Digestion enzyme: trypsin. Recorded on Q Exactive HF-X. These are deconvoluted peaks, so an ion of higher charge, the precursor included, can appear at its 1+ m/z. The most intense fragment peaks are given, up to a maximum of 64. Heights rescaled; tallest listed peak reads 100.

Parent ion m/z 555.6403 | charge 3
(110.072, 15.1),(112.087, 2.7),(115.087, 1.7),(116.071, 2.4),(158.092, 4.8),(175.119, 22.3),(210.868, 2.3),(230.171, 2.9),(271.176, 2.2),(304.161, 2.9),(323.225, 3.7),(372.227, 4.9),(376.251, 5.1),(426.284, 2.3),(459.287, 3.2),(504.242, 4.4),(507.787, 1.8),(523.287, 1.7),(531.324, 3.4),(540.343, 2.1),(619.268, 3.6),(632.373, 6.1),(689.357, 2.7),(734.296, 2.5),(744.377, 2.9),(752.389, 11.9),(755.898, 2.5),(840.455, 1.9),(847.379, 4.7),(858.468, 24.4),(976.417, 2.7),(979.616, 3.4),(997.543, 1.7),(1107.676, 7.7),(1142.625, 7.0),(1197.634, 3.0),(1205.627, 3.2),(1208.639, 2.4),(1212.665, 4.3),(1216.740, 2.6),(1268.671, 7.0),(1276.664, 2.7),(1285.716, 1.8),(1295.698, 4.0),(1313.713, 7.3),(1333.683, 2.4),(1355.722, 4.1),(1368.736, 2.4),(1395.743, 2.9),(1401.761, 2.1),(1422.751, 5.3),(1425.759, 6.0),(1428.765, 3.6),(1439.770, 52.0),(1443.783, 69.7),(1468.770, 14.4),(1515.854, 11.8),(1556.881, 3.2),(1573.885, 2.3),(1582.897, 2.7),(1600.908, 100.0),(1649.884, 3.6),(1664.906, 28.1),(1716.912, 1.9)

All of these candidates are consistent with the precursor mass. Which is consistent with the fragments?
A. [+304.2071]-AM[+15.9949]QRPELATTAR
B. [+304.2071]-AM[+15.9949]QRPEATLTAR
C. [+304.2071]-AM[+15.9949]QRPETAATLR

Option C: [+304.2071]-AM[+15.9949]QRPETAATLR. Matching b and y ions: 7 for A, 8 for B and 11 for C.

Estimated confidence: almost certain, 99%
Annotated peaks: 112.087 [imm. R-NH3]; 158.092 [y1-NH3]; 175.119 [y1]; 271.176 [y2-NH3]; 372.227 [y3-NH3]; 376.251 [b1]; 459.287 [b2-CH4SO]; 507.787 [y9^2]; 523.287 [b2]; 531.324 [y5]; 632.373 [y6]; 689.357 [b10^2]; 840.455 [y8-H2O]; 858.468 [y8]; 997.543 [y9-NH3]; 1142.625 [y10]; 1205.627 [b8]; 1212.665 [b9-CH4SO]; 1276.664 [b9]; 1313.713 [b10-CH4SO]; 1664.906 [precursor]